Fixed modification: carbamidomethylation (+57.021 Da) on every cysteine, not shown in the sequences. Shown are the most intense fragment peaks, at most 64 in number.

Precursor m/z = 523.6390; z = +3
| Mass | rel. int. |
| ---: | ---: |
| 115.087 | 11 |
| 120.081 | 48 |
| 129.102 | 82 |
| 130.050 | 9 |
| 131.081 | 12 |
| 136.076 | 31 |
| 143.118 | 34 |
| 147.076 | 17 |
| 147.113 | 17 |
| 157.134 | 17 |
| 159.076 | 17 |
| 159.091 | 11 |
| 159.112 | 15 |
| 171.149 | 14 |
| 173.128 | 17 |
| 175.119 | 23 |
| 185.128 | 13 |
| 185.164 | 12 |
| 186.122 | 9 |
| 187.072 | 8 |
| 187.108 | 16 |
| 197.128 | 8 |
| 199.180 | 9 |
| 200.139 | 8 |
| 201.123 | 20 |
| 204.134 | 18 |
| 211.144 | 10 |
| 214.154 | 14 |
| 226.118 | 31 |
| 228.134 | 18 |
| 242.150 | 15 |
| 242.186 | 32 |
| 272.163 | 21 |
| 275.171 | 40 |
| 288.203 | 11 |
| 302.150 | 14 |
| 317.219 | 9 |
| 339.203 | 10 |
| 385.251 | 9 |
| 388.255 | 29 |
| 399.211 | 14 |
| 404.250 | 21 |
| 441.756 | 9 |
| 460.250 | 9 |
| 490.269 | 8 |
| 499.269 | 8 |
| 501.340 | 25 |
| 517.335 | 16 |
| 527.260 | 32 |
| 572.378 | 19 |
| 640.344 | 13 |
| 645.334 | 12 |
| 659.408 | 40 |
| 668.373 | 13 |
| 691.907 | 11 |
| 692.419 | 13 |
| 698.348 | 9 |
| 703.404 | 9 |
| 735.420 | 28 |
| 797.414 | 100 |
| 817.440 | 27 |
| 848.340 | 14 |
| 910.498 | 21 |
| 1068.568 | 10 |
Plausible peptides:
#1 VSIRPDEISAILKQ [99%]
Explained intensity: 35%
Bond coverage: 10 of 13
Order taken from the database: I3-D6
Peaks accounted for: y1-NH3 = 130.050 | y1 = 147.076 | a2 = 159.112 | b2 = 187.108 | y2 = 275.171 | y3 = 388.255 | b7^2 = 399.211 | b9-H2O^2 = 490.269 | b9^2 = 499.269 | y4 = 501.340 | y5 = 572.378 | y6 = 659.408 | b6 = 668.373 | y12^2 = 691.907 | b13-NH3^2 = 703.404 | y13^2 = 735.420 | b7 = 797.414 | b8 = 910.498 | b10 = 1068.568

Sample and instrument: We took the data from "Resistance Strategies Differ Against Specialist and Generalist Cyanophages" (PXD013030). Experimental condition: organism: Synechococcus; treatment: uninfected. The protease here was trypsin. Mass spectrometer Q Exactive, fragmentation HCD.